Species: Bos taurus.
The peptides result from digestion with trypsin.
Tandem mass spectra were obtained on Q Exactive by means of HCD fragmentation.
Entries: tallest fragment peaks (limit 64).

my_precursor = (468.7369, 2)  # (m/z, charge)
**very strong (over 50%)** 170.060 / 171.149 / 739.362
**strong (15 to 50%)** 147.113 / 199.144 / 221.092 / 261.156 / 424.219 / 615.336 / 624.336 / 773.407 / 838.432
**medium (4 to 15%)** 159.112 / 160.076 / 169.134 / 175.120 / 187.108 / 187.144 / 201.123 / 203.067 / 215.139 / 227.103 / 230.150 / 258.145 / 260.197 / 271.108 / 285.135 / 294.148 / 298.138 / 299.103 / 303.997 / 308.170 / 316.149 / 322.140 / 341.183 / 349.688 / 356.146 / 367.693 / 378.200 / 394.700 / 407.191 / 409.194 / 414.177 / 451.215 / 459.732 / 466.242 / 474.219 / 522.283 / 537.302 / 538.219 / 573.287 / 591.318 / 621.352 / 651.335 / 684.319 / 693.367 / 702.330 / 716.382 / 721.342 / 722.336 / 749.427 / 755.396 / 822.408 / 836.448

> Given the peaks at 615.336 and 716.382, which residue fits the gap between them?
A difference of 101.046 is observed; it matches threonine (T), residue mass 101.048.

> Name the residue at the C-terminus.
Lysine, i.e. K.

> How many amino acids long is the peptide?
8 residues long.

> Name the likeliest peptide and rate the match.
YGTPEELK - very high

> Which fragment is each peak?
147.113 [y1] | 221.092 [b2] | 260.197 [y2] | 294.148 [a3] | 308.170 [y5++] | 322.140 [b3] | 349.688 [y6-H2O++] | 378.200 [y7-H2O++] | 459.732 [prec-H2O++] | 615.336 [y5] | 716.382 [y6] | 755.396 [y7-H2O] | 773.407 [y7]
Apparently also in the isolation window: VVDSLYNK, 2+, precursor 469.25. Ions: 199.144 [b2] | 261.156 [y2] | 424.219 [y3] | 537.302 [y4] | 624.336 [y5] | 739.362 [y6] | 838.432 [y7]